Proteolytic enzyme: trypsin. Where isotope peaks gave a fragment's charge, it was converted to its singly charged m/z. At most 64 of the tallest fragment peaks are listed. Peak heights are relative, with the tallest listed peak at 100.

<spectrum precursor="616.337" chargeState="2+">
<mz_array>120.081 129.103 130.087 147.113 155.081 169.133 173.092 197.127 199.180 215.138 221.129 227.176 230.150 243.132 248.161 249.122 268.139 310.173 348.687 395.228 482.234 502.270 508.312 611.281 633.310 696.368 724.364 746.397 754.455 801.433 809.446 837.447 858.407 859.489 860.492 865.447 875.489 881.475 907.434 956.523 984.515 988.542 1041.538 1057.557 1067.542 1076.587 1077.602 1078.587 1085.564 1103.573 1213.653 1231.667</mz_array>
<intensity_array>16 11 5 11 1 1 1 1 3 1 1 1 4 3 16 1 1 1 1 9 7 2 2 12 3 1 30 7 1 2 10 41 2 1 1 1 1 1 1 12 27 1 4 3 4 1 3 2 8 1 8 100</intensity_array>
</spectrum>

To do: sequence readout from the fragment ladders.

Since the precursor at m/z 616.337 has charge 2+, its neutral mass is 1230.659 Da.

y ions: C-terminus first, starting mass water plus a proton (19.018):
y1 147.113: +128.095 = K
y2 248.161: +101.048 = T
y3 395.228: +147.067 = F
y4 508.312: +113.084 = L/I
Gap between the last y ion and the whole peptide (MH+): 723.35 = unidentified residues

The b ladder begins at 1.007 (a proton) and is read from the N-terminus:
b? 268.139: +267.132 = unidentified residues
b? 482.234: +214.095 = a gap that could be D + V
b? 611.281: +129.047 = E
b? 724.364: +113.083 = L/I
b? 837.447: +113.083 = L/I
b? 984.515: +147.068 = F
b? 1085.564: +101.049 = T
How far from the last b ion to MH+ minus water? 128.09 = K

Sequence with mass gaps: [gap 267.132][gap 214.095]ELLFTK. L = Leu or Ile.

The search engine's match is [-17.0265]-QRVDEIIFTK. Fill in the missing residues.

- [-17.0265]-QR: calculated 267.133, observed 267.132
- VD: calculated 214.095, observed 214.095
The whole peptide comes to 1230.661 Da, against 1230.659 measured.

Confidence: high, 99%
Identified fragments:
120.08  Imm-F
129.10  y1-H2O
130.09  y1-NH3
147.11  y1
199.18  internal II-CO
215.14  internal EI-CO
221.13  internal FT-CO
227.18  internal II
230.15  y2-H2O
243.13  internal EI
248.16  y2
249.12  internal FT
268.14  b2
395.23  y3
482.23  b4
508.31  y4
611.28  b5
696.37  a6
724.36  b6
837.45  b7
956.52  a8
984.52  b8
1085.56  b9
1231.67  parent